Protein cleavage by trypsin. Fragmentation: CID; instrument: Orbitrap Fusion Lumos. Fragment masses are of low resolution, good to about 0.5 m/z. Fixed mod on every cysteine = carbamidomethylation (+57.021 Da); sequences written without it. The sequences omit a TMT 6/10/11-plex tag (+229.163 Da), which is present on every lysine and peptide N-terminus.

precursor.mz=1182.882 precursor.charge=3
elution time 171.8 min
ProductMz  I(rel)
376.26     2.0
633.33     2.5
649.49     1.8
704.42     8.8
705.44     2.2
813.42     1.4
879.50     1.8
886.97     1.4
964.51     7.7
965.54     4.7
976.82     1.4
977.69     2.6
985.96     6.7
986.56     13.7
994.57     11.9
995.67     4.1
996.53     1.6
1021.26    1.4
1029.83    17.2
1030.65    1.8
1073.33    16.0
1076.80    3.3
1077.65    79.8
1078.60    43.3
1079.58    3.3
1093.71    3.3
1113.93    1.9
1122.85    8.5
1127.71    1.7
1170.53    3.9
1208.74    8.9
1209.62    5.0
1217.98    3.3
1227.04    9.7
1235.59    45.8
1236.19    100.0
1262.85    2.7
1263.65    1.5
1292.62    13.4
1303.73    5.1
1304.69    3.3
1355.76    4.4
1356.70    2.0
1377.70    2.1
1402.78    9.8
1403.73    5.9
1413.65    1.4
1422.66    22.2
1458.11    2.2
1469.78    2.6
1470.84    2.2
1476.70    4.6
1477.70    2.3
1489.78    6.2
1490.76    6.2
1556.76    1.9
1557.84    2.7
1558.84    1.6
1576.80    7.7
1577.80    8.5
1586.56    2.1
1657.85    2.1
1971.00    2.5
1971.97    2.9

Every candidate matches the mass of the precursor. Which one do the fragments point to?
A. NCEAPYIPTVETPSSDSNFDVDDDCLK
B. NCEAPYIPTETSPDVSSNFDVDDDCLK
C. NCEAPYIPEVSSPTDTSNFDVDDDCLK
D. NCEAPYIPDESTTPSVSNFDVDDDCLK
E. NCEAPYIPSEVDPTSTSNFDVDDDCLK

Answer: C, NCEAPYIPEVSSPTDTSNFDVDDDCLK. For the b and y ions, the match counts are 16 for A, 18 for B, 27 for C, 17 for D and 20 for E.

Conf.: 99%
Labelled peaks:
376.26  y1 +K
649.49  y3 +CL
879.50  y5 +DD
994.57  y6 +D
1093.71  y7 +V
1208.74  y8 +D
1355.76  y9 +F
1469.78  y10 +N
1556.76  y11 +S
1657.85  y12 +T
1971.00  y15 +PTD
985.96  y15(2+)
1029.83  y16(2+) +S
1073.33  y17(2+) +S
1122.85  y18(2+) +V
1235.59  y20(2+) +PE
1422.66  y23(2+) +PYI
1458.11  y24(2+) +A
633.33  b3 +NCE
704.42  b4 +A
964.51  b6 +PY
1077.65  b7 +I
1303.73  b9 +PE
1402.78  b10 +V
1489.78  b11 +S
1576.80  b12 +S
1586.56  b26(2+)
705.44  b4 13C
965.54  b6 13C
995.67  y6 13C
1078.60  b7 13C
1209.62  y8 13C
1304.69  b9 13C
1356.70  y9 13C
1403.73  b10 13C
1470.84  y10 13C
1490.76  b11 13C
1971.97  y15 13C